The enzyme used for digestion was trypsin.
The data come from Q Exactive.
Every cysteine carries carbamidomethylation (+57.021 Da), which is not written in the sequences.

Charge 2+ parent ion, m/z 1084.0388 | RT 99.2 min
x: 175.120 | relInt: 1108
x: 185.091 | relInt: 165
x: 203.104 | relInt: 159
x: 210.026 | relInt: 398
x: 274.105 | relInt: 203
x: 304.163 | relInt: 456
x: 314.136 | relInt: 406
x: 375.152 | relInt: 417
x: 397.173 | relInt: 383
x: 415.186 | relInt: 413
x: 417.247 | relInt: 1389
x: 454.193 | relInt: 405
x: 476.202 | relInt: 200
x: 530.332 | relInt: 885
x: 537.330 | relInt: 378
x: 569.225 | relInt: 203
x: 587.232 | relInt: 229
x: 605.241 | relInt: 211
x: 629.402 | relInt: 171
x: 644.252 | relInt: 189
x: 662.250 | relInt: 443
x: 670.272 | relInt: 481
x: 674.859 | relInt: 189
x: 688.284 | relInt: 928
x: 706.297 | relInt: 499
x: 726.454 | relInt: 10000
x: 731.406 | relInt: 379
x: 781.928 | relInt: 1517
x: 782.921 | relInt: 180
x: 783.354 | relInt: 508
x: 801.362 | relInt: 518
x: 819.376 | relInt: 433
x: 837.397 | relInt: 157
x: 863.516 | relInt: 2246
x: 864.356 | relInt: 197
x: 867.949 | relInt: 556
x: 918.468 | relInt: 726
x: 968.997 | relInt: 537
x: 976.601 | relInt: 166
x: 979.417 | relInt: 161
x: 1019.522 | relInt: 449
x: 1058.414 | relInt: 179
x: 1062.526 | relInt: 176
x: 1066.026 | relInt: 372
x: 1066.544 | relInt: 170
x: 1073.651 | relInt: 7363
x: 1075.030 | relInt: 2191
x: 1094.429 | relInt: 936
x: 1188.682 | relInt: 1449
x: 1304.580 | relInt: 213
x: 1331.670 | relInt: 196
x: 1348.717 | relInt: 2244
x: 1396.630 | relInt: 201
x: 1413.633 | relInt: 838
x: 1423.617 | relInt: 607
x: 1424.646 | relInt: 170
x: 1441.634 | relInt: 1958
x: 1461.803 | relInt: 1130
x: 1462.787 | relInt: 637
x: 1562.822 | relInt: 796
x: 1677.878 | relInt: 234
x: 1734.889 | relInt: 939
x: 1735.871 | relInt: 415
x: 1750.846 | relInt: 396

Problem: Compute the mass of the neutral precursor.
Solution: It comes to 2166.063 Da, via (m/z − 1.00728) × 2.

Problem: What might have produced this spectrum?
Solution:
* ETTTGDTLCDPLHPVILER 0.99

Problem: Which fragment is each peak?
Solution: 175.120 [y1] | 203.104 [a2] | 274.105 [internal-TGD] | 304.163 [y2] | 314.136 [b3-18] | 375.152 [internal-TTGD] | 415.186 [b4-18] | 417.247 [y3] | 530.332 [y4] | 537.330 [y9^2+] | 587.232 [b6-18] | 605.241 [b6] | 629.402 [y5] | 674.859 [y11^2+] | 688.284 [b7-18] | 706.297 [b7] | 726.454 [y6] | 731.406 [y12^2+] | 781.928 [y13^2+] | 801.362 [b8-18] | 819.376 [b8] | 863.516 [y7] | 867.949 [y15^2+] | 918.468 [y16^2+] | 968.997 [y17^2+] | 976.601 [y8] | 979.417 [b9] | 1019.522 [y18^2+] | 1073.651 [y9] | 1075.030 [prec-18^2+] | 1094.429 [b10] | 1188.682 [y10] | 1304.580 [b12] | 1331.670 [y11-17] | 1348.717 [y11] | 1413.633 [a13] | 1423.617 [b13-18] | 1441.634 [b13] | 1461.803 [y12] | 1677.878 [y14] | 1734.889 [y15] | 1750.846 [b16]

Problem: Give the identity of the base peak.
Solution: The signal at m/z 726.454 is annotated y6: the last 6 residues (PVILER), charge 1+.